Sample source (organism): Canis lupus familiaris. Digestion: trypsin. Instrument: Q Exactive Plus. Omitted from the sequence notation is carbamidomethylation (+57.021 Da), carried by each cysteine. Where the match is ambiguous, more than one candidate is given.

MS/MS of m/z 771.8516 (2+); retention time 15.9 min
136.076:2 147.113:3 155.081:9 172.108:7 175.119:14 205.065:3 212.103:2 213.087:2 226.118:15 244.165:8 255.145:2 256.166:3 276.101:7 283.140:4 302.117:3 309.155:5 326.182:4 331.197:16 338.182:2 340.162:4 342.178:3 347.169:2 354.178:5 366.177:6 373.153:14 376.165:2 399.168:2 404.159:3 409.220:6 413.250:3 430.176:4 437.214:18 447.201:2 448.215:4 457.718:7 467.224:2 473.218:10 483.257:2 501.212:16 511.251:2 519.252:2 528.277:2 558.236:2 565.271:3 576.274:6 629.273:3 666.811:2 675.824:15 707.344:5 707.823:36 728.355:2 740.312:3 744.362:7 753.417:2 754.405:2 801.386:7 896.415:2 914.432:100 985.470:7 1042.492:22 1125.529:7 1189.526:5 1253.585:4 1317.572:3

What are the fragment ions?
175.119 (y1), 347.169 (y3), 448.215 (y4), 519.252 (y5), 576.274 (y6), 744.362 (y8), 801.386 (y9), 914.432 (y10), 457.718 (y10^2), 985.470 (y11), 1042.492 (y12), 1189.526 (y13), 707.823 (y16^2), 226.118 (b3), 283.140 (b4), 354.178 (b5), 501.212 (b6), 558.236 (b7), 629.273 (b8), 896.415 (y10-18), 1125.529 (y13-64), 1253.585 (y15-64), 675.824 (y16-64^2), 437.214 (b6-64), 565.271 (b8-64), 255.145 (a4), 326.182 (a5), 473.218 (a6), 155.081 (internal PG), 205.065 (internal M[Oxidation]G), 276.101 (internal GAM[Oxidation]), 373.153 (internal PGAM[Oxidation]), 430.176 (internal PGAM[Oxidation]G), 467.224 (internal P[Oxidation]GPAGA)

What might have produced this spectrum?
  GAPGAM[Oxidation]GAP[Oxidation]GPAGATGDR | strong, 90%

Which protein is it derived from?
Collagen alpha-2(I) chain (COL1A2, O46392), residues 676 to 693.

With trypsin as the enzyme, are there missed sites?
The peptide contains none.

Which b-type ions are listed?
b3, b4, b5, b6, b7 and b8.